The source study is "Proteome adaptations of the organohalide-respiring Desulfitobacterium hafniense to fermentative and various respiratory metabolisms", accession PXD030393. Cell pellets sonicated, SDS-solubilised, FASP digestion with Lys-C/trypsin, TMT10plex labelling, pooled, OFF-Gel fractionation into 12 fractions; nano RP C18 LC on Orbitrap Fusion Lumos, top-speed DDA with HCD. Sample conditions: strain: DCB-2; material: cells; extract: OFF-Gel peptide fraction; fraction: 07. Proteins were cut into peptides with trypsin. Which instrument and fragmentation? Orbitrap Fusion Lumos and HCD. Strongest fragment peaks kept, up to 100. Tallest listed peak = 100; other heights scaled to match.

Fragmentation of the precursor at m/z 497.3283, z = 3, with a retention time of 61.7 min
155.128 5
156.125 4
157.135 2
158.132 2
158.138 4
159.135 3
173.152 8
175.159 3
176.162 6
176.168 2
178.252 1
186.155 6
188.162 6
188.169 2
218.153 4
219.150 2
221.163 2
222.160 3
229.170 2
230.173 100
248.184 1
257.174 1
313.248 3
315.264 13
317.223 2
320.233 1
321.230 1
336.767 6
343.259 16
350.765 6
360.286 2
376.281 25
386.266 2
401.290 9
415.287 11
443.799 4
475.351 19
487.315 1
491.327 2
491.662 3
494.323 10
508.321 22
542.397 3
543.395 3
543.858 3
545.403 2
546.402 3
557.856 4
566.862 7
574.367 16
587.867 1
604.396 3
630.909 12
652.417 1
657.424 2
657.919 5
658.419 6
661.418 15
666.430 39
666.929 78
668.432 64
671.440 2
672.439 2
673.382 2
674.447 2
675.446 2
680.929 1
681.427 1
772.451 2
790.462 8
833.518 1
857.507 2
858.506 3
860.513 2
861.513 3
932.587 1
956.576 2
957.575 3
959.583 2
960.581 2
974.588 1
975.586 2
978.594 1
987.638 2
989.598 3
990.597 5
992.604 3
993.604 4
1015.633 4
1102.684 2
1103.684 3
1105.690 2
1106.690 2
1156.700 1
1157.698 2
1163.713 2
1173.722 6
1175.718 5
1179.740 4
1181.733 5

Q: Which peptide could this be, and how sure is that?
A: (tmt)-IK(tmt)EGEVK(tmt)
P(correct): 0.99
Other possibilities: none

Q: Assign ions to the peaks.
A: 376.281 -> y1; 475.351 -> y2; 604.396 -> y3; 661.418 -> y4; 790.462 -> y5; 574.367 -> y6^2; 343.259 -> b1; 350.765 -> b2^2; 415.287 -> b3^2; 443.799 -> b4^2; 1015.633 -> b5; 508.321 -> b5^2; 557.856 -> b6^2; 772.451 -> y5-H2O; 315.264 -> a1; 987.638 -> a5; 491.327 -> precursor-H2O^3; 673.382 -> internal K(tmt)EGE; 230.173 -> whole tag; 491.662 -> precursor-H2O^3 iso1

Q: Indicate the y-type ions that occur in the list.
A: y1, y2, y3, y4, y5 and y6.

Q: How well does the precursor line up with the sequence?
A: The deviation from the calculated m/z of 497.3234 is +9.8 ppm.